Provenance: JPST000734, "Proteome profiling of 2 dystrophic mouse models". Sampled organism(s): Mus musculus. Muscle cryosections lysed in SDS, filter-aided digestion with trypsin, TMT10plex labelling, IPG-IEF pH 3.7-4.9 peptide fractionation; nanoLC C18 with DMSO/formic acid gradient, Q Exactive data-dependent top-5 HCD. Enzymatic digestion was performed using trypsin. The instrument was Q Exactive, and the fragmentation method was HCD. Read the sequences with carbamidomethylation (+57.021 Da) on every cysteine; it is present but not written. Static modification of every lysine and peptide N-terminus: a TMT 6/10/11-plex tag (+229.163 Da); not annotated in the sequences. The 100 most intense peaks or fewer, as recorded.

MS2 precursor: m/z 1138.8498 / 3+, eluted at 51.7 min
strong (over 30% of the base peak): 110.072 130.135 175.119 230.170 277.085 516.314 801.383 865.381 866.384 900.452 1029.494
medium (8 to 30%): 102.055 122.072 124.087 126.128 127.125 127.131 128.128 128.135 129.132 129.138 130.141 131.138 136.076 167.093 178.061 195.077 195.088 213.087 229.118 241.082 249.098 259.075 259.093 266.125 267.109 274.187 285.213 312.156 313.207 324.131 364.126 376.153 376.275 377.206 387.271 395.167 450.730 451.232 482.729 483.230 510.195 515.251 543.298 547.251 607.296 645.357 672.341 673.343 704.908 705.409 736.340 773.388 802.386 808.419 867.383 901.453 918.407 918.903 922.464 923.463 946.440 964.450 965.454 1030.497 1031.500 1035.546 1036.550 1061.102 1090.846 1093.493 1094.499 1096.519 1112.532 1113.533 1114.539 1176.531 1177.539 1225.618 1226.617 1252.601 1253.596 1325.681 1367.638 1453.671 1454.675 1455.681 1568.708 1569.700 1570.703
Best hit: M[Oxidation]TEEEVEM[Oxidation]LVAGHEDSNGCINYEELVR
Probability: 99%
Alternatives: nothing close
PTMs: oxidation on M1 and oxidation on M8
Formula: C138[13C]4H225N36[15N]O54S3
Calculated mass: 3413.5264 Da
Precursor mass error: +0.3 ppm
Matched intensity: 71%
Backbone bonds with an ion: 17 of 26
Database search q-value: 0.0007
Precursor neutral mass: 3413.528 Da
Fragment assignments: [(175.119, "y1"), (274.187, "y2"), (387.271, "y3"), (516.314, "y4"), (645.357, "y5"), (808.419, "y6"), (922.464, "y7"), (1035.546, "y8"), (1252.601, "y10"), (1453.671, "y12"), (1568.708, "y13"), (377.206, "b1"), (607.296, "b3"), (736.340, "b4"), (865.381, "b5"), (964.450, "b6"), (1093.493, "b7"), (543.298, "b3-CH4SO"), (672.341, "b4-CH4SO"), (801.383, "b5-CH4SO"), (900.452, "b6-CH4SO"), (946.440, "b6-H2O"), (1029.494, "b7-CH4SO"), (1176.531, "b8-CH4SO"), (266.125, "AGH internal"), (324.131, "GHE internal"), (376.153, "VEM[Oxidation] internal"), (395.167, "AGHE internal"), (102.055, "immonium E"), (110.072, "immonium H"), (136.076, "immonium Y"), (230.170, "tag ion"), (126.128, "tag reporter"), (127.125, "tag reporter"), (127.131, "tag reporter"), (128.128, "tag reporter"), (128.135, "tag reporter"), (129.132, "tag reporter"), (129.138, "tag reporter"), (130.135, "tag reporter"), (130.141, "tag reporter"), (131.138, "tag reporter"), (673.343, "b4-CH4SO isotope"), (802.386, "b5-CH4SO isotope"), (866.384, "b5 isotope"), (867.383, "b5 2nd isotope"), (901.453, "b6-CH4SO isotope"), (923.463, "y7 isotope"), (965.454, "b6 isotope"), (1030.497, "b7-CH4SO isotope"), (1031.500, "b7-CH4SO 2nd isotope"), (1036.550, "y8 isotope"), (1094.499, "b7 isotope"), (1177.539, "b8-CH4SO isotope"), (1253.596, "y10 isotope"), (1454.675, "y12 isotope"), (1455.681, "y12 2nd isotope"), (1569.700, "y13 isotope"), (1570.703, "y13 2nd isotope")]